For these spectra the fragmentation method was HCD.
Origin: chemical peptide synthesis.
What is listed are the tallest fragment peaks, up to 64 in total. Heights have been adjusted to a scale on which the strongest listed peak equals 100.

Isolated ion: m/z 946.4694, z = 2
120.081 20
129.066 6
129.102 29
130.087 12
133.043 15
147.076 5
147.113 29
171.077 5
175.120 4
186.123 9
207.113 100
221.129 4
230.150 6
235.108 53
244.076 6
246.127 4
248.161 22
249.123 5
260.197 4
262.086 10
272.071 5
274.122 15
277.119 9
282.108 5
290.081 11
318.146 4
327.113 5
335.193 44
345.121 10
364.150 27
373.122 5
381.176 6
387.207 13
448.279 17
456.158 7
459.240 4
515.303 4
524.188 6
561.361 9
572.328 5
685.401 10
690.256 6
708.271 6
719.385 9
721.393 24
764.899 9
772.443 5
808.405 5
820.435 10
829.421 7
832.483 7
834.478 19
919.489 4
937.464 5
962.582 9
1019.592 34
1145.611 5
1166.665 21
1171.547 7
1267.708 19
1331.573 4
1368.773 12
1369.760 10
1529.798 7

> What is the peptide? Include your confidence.
SFEC(+57.02)TTFGKLC(+57.02)LLSTK, probability 0.99

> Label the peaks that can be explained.
120.081 = immonium F, 129.102 = y1-H2O, 130.087 = y1-NH3, 133.043 = immonium C(cam), 147.113 = y1, 186.123 = internal GK, 207.113 = a2, 221.129 = internal TF-CO, 230.150 = y2-H2O, 235.108 = b2, 244.076 = internal C(+57.02)T-H2O, 246.127 = internal LC(+57.02)-CO, 248.161 = y2, 249.123 = internal TF, 262.086 = internal C(+57.02)T, 272.071 = internal EC(+57.02)-H2O, 274.122 = internal LC(+57.02), 277.119 = internal FE, 290.081 = internal EC(+57.02), 335.193 = y3, 364.150 = b3, 387.207 = internal LC(+57.02)L, 448.279 = y4, 459.240 = internal GKLC(+57.02), 515.303 = internal KLC(+57.02)L, 561.361 = y5, 708.271 = b6-H2O, 721.393 = y6, 764.899 = y13++, 829.421 = y14++, 834.478 = y7, 937.464 = p-H2O++, 1019.592 = y9, 1166.665 = y10, 1171.547 = b10, 1267.708 = y11, 1331.573 = b11

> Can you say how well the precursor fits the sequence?
Calculated m/z 946.4683 implies an error of +1.2 ppm.

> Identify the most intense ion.
Identity of m/z 207.113: a2 - the first 2 residues (SF), charge 1+, minus CO.

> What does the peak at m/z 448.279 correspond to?
The ion y4 gives the peak at m/z 448.279; it corresponds to the last 4 residues (LSTK), charge 1+.